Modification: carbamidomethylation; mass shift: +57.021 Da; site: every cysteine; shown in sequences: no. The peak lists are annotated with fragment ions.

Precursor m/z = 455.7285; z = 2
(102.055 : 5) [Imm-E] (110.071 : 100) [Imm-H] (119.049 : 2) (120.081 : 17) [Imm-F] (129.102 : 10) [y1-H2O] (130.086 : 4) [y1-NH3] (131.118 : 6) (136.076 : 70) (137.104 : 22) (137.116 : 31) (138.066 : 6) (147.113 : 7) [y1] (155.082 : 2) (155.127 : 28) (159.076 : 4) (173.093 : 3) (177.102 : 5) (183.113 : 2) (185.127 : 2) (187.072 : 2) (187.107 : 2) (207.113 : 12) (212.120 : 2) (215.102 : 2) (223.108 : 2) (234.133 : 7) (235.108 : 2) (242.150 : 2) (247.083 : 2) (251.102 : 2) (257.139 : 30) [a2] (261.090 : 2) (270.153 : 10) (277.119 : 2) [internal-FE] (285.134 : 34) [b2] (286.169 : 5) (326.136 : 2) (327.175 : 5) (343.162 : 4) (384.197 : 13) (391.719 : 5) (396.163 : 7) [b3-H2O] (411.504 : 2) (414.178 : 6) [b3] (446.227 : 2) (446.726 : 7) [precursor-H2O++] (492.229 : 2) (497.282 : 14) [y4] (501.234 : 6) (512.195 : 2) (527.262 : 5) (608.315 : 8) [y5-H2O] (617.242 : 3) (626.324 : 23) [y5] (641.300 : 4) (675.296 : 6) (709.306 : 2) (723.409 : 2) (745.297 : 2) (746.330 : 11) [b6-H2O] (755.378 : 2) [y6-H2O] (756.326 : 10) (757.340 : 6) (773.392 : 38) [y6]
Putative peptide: HFEHVNK (highly likely, 90%)
Elemental formula: C41H59N13O11
Monoisotopic mass: 909.4457 Da
Residues the ladder does not order: H4-N6

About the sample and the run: This sample is of Homo sapiens origin. The sample: material: FFPE prostate tissue; method: super-SILAC spike-in, SAX fractionation, Q Exactive. Enzyme: trypsin. Note that fragmentation was by HCD.